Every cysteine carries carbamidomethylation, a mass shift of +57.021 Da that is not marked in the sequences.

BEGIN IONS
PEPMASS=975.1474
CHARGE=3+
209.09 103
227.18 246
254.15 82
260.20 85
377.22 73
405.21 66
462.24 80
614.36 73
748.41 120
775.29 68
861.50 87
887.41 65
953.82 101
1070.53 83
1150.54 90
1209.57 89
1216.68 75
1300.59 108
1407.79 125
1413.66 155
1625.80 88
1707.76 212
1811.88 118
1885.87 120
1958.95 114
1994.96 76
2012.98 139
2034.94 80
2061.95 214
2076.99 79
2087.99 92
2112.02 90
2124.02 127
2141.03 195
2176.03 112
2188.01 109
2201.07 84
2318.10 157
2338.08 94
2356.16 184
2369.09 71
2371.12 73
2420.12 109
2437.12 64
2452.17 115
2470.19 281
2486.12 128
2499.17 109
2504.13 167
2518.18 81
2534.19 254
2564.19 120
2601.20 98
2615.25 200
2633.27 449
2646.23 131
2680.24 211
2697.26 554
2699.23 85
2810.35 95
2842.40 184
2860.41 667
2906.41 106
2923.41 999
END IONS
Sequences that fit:
- LLYDTLQNILM(ox)GYDNQIIMQQTLK + a calcium ion in place of two protons (+37.947 Da) (site open) (0.30)
- anything else (0.70)
Measured neutral mass: 2922.420 Da
Peak labels:
227.18,b2
260.20,y2
748.41,y6
861.50,y7
953.82,p-CH4SO^3
1150.54,y19-H2O^2
1216.68,y10
1707.76,b14
1885.87,b16-CH4SO
2012.98,y17-CH4SO
2076.99,y17
2141.03,y18-CH4SO
2176.03,b18
2188.01,y18-NH3
2318.10,y19
2470.19,y21-CH4SO
2534.19,y21
2633.27,y22-CH4SO
2646.23,b22-H2O
2680.24,y22-NH3
2697.26,y22
2810.35,y23

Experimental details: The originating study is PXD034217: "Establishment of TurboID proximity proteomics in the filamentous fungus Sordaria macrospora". Sample source (organism): Sordaria macrospora. Mycelium ground in liquid nitrogen, lysed, SDS-denatured; biotinylated proteins enriched on Strep-Tactin Sepharose, short SDS-PAGE, in-gel trypsin digest, C18 StageTips; nanoLC C18 50 cm, Q Exactive HF, HCD, label-free quantification (MaxQuant). Sample details: material: mycelium; medium: Sordaria Westergaard's medium with 50 nM biotin and 40 mg/L arginine; time: 4 days growth; treatment: biotin boost 10 µM, 30 min; extract: biotin affinity purification (Strep-Tactin). Cleaved with trypsin. Spectra from Q Exactive HF. Multiply charged fragments may be listed at their singly charged m/z, since the data were charge-deconvoluted.